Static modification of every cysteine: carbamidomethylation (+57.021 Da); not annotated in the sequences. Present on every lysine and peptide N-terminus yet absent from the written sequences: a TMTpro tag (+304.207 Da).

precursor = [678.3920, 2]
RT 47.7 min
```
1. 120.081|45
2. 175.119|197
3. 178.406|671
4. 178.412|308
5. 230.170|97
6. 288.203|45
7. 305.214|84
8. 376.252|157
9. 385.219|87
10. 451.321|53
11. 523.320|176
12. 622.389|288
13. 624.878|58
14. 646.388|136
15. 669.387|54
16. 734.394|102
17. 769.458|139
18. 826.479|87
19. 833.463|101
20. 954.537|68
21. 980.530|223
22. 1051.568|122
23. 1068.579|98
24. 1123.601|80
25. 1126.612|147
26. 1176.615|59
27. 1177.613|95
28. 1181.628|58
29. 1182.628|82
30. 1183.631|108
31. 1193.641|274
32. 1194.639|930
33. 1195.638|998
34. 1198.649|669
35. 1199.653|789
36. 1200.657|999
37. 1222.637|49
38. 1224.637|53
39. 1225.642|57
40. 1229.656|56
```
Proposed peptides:
- AFVFGQNLR - 0.99
Formula: C57[13C]7H99N15[15N]2O15; Calculated monoisotopic mass: 1354.7682 Da; Error: +0.9 ppm; Matched intensity: 22%; Organism: Homo sapiens; Measured neutral mass: 1354.769 Da; Peptide ends: one end was not made by the enzyme
Labelled peaks:
- imm(F), 120.081
- y1, 175.119
- y2, 288.203
- whole tag, 305.214
- b1, 376.252
- y3-17, 385.219
- b2, 523.320
- b3, 622.389
- p-18(2+), 669.387
- y6, 734.394
- b4, 769.458
- b5, 826.479
- y7, 833.463
- b6, 954.537
- y8, 980.530
- b7, 1068.579

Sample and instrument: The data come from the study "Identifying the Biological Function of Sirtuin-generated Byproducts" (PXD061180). Species: Homo sapiens. Conditions of this sample: strain: HCT116; material: cell lysate; extract: soluble fraction after 48-58 °C heat gradient; multiplexed treatments: water control, O-acetyl-ADP-ribose, ADP-ribose, nicotinamide, NAD, AMP (1 mM each). The sample was digested using trypsin. Instrument: Orbitrap Fusion Lumos, HCD.